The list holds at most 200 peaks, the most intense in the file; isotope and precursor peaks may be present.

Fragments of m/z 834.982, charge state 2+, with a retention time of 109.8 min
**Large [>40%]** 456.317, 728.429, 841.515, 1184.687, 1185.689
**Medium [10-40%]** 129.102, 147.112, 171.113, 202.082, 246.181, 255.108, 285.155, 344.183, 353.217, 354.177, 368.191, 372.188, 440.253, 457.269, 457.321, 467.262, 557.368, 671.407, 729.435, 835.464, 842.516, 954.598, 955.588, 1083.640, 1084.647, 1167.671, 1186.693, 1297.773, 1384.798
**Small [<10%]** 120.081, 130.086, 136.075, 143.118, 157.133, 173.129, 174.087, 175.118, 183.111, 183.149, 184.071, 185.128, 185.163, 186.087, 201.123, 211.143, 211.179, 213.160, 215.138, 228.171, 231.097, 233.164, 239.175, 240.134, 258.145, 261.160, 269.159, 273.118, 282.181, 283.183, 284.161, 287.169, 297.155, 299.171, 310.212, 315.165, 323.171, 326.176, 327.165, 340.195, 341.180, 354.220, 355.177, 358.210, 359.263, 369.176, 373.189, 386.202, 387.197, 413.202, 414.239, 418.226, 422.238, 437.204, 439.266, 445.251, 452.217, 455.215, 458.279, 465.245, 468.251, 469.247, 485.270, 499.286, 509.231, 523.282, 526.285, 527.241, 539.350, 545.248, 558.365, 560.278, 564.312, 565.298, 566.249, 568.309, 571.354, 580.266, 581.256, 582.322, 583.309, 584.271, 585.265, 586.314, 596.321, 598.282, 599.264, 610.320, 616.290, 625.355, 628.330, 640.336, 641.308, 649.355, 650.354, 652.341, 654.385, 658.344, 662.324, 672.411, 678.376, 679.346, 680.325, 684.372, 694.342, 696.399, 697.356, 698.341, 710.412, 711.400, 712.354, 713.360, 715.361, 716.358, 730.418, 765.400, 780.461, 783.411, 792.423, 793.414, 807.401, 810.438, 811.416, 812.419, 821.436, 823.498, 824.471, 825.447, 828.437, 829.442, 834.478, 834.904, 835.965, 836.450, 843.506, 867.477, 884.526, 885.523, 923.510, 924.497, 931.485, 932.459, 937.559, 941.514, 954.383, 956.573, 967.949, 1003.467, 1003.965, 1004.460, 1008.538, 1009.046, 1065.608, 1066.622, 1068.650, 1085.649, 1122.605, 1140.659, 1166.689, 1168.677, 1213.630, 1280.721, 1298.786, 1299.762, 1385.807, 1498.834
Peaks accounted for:
| m/z | ion |
|---|---|
| 147.11 | y1 +K |
| 246.18 | y2 +V |
| 359.26 | y3 +I |
| 456.32 | y4 +P |
| 557.37 | y5 +T |
| 671.41 | y6 +N |
| 728.43 | y7 +G |
| 841.52 | y8 +I |
| 954.60 | y9 +L |
| 1083.64 | y10 +E |
| 1184.69 | y11 +T |
| 1297.77 | y12 +I |
| 1384.80 | y13 +S |
| 1498.83 | y14 +N |
| 171.11 | b2 +VA |
| 285.16 | b3 +N |
| 372.19 | b4 +S |
| 485.27 | b5 +I |
| 586.31 | b6 +T |
| 715.36 | b7 +E |
| 828.44 | b8 +L |
| 1213.63 | b12 |
| 129.10 | y1-H2O |
| 130.09 | y1-NH3 |
| 228.17 | y2-H2O |
| 539.35 | y5-H2O |
| 654.39 | y6-NH3 |
| 710.41 | y7-H2O |
| 711.40 | y7-NH3 |
| 823.50 | y8-H2O |
| 1167.67 | y11-NH3 |
| 354.18 | b4-H2O |
| 467.26 | b5-H2O |
| 568.31 | b6-H2O |
| 697.36 | b7-H2O |
| 698.34 | b7-NH3 |
| 810.44 | b8-H2O |
| 811.42 | b8-NH3 |
| 923.51 | b9-H2O |
| 924.50 | b9-NH3 |
| 143.12 | a2 |
| 173.13 | int SI-CO |
| 174.09 | int NS-CO |
| 183.11 | int SI-H2O |
| 183.15 | int PI-CO |
| 184.07 | int NS-H2O |
| 185.16 | int IV-CO |
| 186.09 | int AN |
| 201.12 | int SI |
| 202.08 | int NS |
| 211.14 | int PI |
| 213.16 | int IV |
| 215.14 | int IT |
| 231.10 | int TE |
| 255.11 | int ANS-H2O |
| 273.12 | int ANS |
| 297.16 | int NSI-H2O |
| 310.21 | int PIV |
| 315.17 | int NSI |
| 344.18 | int ITE |
| 386.20 | int ANSI |
| 355.18 | b4-H2O 13C |
| 373.19 | b4 13C |
| 457.32 | y4 13C |
| 672.41 | y6 13C |
| 716.36 | b7 13C |
| 729.44 | y7 13C |
| 812.42 | b8-NH3 13C |
| 829.44 | b8 13C |
| 842.52 | y8 13C |
| 1084.65 | y10 13C |
| 1085.65 | y10 13C2 |
| 1168.68 | y11-NH3 13C |
| 1185.69 | y11 13C |
| 1186.69 | y11 13C2 |
| 1298.79 | y12 13C |
| 1385.81 | y13 13C |
Matches:
- VANSITELIGNTPIVK (very strong)
PTMs: none
Chemical formula: C74H129N19O24
Share of listed intensity explained: 68%
Backbone bonds with an ion: 14 of 15
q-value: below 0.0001
Protein: Cysteine synthase (BATR1942_18975, A0ABN3ZKM5)
Protein positions: 4-19
Organism: Bacillus atrophaeus
Observed mass: 1667.949 Da
Order not shown by the fragments: V1-A2

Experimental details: The sample comes from Bacillus atrophaeus ATCC 9372. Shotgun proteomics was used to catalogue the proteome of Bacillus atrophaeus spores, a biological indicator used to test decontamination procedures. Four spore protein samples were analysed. Experimental condition: strain: ATCC 9372; material: spores; extract: SDS-PAGE single band, trypsin digest. Proteolysis was carried out with trypsin. Instrument used: Q Exactive HF.